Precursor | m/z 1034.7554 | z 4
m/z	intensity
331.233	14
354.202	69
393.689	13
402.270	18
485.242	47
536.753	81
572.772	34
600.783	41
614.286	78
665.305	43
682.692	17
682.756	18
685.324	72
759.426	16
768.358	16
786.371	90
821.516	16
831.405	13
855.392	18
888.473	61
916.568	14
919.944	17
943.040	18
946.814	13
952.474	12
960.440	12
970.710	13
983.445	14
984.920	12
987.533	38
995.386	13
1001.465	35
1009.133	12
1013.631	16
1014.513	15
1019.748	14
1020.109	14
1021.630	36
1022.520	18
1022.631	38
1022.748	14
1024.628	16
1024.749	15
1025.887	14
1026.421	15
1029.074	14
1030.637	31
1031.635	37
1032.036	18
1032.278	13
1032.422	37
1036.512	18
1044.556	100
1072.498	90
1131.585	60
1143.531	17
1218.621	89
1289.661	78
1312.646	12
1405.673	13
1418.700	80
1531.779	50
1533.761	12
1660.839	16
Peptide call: [+26.0157]-VLDMEATSQAAGELAGFGIENQFAQLEASSGVEDELAALK - 35%
Fragment annotation:
| m/z | ion |
|---|---|
| 331.233 | y(3) |
| 402.270 | y(4) |
| 759.426 | y(7) |
| 888.473 | y(8) |
| 987.533 | y(9) |
| 1044.556 | y(10) |
| 1131.585 | y(11) |
| 1218.621 | y(12) |
| 1289.661 | y(13) |
| 1418.700 | y(14) |
| 1531.779 | y(15) |
| 354.202 | b(3) |
| 485.242 | b(4) |
| 614.286 | b(5) |
| 685.324 | b(6) |
| 786.371 | b(7) |
| 1001.465 | b(9) |
| 1072.498 | b(10) |
| 1143.531 | b(11) |
| 768.358 | b(7)-H2O |
| 855.392 | b(8)-H2O |
| 983.445 | b(9)-H2O |

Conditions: Biological source: Synechocystis sp. PCC 6803 substr. GT-I. Recorded for this sample: strain: PCC 6803 substrain GT-I; material: cells; medium: BG-11; setting: turbidostat photobioreactor, artificial day-night light regime, 7% CO2. Protease: trypsin. Spectra were recorded on Q Exactive HF using HCD fragmentation.